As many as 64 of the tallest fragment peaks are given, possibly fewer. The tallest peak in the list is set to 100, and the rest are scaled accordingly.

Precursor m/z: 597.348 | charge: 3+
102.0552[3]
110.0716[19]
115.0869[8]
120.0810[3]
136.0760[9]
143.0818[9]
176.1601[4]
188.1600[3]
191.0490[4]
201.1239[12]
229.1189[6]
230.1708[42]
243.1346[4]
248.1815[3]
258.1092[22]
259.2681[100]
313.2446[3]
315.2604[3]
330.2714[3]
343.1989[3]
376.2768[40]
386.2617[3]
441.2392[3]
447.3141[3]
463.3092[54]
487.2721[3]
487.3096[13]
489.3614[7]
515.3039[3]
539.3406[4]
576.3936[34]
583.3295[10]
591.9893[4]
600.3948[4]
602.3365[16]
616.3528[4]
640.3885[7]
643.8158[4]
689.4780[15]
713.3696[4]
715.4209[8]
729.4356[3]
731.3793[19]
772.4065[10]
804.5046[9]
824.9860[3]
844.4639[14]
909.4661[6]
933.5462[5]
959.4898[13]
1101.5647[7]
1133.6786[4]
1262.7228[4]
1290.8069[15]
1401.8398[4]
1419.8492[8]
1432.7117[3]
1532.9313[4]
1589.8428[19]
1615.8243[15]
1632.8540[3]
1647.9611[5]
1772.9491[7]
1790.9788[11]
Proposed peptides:
#1 AADLEK(tmt)EDLLSK(tmt) (0.99)
Elemental formula: C73[13C]8H138N16[15N]2O26; Monoisotopic mass: 1789.0239 Da; Taxon: Bacillus subtilis; Observed mass: 1789.022 Da
Assigned peaks: 376.2768 y1 +K(tmt) | 463.3092 y2 +S | 576.3936 y3 +L | 689.4780 y4 +L | 804.5046 y5 +D | 933.5462 y6 +E | 1290.8069 y7 +K(tmt) | 1419.8492 y8 +E | 1532.9313 y9 +L | 1647.9611 y10 +D | 143.0818 b2 +AA | 258.1092 b3 +D | 1101.5647 b8 | 1401.8398 y8-H2O | 115.0869 a2 | 600.3948 LEK(tmt) internal | 602.3365 K(tmt)ED internal | 616.3528 EK(tmt)E internal | 715.4209 DLEK(tmt) internal | 729.4356 LEK(tmt)E internal | 731.3793 EK(tmt)ED internal | 102.0552 Imm-E | 230.1708 tag ion

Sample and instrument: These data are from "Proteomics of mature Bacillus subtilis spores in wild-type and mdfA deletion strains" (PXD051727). Sample source (organism): Bacillus subtilis PY79. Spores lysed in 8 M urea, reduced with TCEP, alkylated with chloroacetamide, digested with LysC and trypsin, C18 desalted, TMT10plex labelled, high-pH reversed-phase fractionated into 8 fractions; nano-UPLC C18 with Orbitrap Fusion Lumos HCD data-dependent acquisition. The sample: strain: PY79; material: mature spores; extract: high pH reversed-phase peptide fraction; fraction: 2. Peptides were produced with trypsin as the protease.